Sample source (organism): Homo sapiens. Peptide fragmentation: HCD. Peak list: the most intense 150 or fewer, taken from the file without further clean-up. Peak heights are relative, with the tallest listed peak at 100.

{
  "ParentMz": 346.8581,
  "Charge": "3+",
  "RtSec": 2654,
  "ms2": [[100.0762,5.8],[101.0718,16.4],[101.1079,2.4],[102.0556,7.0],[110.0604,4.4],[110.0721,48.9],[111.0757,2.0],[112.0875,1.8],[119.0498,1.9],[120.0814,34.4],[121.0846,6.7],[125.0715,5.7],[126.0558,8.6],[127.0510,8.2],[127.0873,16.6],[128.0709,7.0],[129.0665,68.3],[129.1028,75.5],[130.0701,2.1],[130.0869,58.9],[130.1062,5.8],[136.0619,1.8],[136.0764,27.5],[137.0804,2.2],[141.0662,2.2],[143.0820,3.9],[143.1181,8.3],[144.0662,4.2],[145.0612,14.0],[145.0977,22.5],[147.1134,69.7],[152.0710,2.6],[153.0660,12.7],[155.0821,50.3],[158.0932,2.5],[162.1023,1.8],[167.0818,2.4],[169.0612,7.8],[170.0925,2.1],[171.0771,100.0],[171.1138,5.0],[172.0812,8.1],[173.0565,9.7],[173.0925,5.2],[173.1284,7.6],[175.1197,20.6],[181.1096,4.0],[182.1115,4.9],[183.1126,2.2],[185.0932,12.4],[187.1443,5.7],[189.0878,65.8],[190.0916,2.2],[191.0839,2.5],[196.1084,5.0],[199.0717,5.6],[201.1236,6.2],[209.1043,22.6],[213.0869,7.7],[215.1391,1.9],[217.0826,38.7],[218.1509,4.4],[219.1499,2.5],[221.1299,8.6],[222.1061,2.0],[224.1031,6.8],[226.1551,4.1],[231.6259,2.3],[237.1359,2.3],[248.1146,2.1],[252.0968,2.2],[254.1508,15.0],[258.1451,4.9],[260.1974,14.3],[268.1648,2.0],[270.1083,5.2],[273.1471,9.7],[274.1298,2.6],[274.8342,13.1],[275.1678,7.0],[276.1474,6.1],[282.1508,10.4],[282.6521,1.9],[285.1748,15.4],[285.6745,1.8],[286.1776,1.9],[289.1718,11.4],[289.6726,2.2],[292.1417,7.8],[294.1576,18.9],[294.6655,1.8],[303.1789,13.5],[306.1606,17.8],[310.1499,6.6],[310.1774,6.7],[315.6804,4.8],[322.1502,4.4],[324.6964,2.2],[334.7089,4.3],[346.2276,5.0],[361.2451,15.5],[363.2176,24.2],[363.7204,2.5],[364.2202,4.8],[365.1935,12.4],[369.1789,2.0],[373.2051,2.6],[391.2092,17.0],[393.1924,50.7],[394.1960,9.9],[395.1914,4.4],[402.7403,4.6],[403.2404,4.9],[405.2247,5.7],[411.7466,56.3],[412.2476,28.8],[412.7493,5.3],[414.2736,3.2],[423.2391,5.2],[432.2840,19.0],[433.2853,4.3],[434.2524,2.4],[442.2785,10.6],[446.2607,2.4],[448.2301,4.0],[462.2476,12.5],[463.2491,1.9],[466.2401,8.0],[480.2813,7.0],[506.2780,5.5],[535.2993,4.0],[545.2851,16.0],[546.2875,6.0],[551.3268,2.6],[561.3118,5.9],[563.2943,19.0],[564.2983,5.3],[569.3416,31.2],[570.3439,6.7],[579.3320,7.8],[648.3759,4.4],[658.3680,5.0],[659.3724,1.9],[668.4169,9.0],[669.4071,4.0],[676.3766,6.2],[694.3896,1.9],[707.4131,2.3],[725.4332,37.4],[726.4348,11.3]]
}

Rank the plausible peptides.
TDPGVHATLK
Chance of being right: 99%
Lower-ranked matches: none

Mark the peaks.
101.1079 → immonium K
110.0721 → immonium H
111.0757 → immonium H M+1
129.1028 → y1-H2O
130.0869 → y1-NH3
130.1062 → y1-H2O M+1
147.1134 → y1
189.0878 → a2
190.0916 → a2 M+1
199.0717 → b2-H2O
217.0826 → b2
254.1508 → int(PGV)
260.1974 → y2
268.1648 → int(ATL-H2O)
270.1083 → int(DPG)
274.8342 → y8+++
275.1678 → y8+++ M+1
285.1748 → y5++
285.6745 → y5++ M+1
286.1776 → int(ATL)
292.1417 → int(HAT-H2O)
294.1576 → int(GVH)
310.1499 → int(HAT)
334.7089 → y6++
361.2451 → y3
363.2176 → y7++
363.7204 → y7++ M+1
365.1935 → int(GVHA)
369.1789 → int(DPGV)
391.2092 → int(PGVH)
402.7403 → y8-H2O++
411.7466 → y8++
412.2476 → y8++ M+1
412.7493 → y8++ M+2
414.2736 → y4-H2O
423.2391 → int(HATL)
432.2840 → y4
433.2853 → y4 M+1
462.2476 → int(PGVHA)
463.2491 → int(PGVHA) M+1
551.3268 → y5-H2O
563.2943 → int(PGVHAT)
564.2983 → int(PGVHAT) M+1
569.3416 → y5
570.3439 → y5 M+1
668.4169 → y6
725.4332 → y7
726.4348 → y7 M+1